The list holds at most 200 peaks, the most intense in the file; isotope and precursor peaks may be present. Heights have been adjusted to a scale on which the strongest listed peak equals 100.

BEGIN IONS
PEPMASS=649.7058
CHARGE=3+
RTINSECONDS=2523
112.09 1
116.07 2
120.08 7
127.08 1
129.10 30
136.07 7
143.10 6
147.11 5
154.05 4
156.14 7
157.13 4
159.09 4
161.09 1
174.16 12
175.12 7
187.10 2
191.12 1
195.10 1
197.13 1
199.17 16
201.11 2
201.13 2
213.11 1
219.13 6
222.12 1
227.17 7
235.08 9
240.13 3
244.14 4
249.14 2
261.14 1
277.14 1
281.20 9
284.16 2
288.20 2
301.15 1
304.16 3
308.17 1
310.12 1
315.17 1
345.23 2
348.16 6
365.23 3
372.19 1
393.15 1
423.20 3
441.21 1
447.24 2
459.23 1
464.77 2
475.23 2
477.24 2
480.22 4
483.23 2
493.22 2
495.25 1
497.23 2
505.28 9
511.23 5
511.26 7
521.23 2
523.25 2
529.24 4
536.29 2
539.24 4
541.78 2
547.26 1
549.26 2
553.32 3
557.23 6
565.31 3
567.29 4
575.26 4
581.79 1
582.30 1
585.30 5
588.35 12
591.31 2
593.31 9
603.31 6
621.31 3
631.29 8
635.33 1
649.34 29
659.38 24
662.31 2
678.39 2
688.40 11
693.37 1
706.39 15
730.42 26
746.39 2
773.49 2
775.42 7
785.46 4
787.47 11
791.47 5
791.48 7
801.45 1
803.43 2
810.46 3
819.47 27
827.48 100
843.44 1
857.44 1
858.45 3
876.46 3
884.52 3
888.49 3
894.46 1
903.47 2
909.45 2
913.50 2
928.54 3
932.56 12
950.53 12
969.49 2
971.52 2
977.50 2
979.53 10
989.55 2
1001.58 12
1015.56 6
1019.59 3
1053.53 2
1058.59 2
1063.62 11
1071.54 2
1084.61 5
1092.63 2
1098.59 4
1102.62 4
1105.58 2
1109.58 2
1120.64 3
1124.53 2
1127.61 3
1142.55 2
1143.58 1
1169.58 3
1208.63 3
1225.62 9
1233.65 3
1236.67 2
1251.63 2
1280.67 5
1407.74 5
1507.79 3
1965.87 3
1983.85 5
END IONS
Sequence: LIIGHN[Deamidated]GILSTPAASNVIR
Conf.: 75%
Identified fragments: 175.12 y1; 288.20 y2; 588.35 y5; 659.38 y6; 730.42 y7; 827.48 y8; 464.77 y9^2+; 1015.56 y10; 706.39 b7; 819.47 b8; 932.56 b9; 1019.59 b10; 1120.64 b11; 810.46 y8-NH3; 1001.58 b10-H2O; 1102.62 b11-H2O; 678.39 a7; 791.48 a8; 301.15 internal SNV; 310.12 internal GHN[Deamidated]; 372.19 internal ASNV; 423.20 internal IGHN[Deamidated]; 441.21 internal PAASN

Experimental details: The peptides result from digestion with trypsin.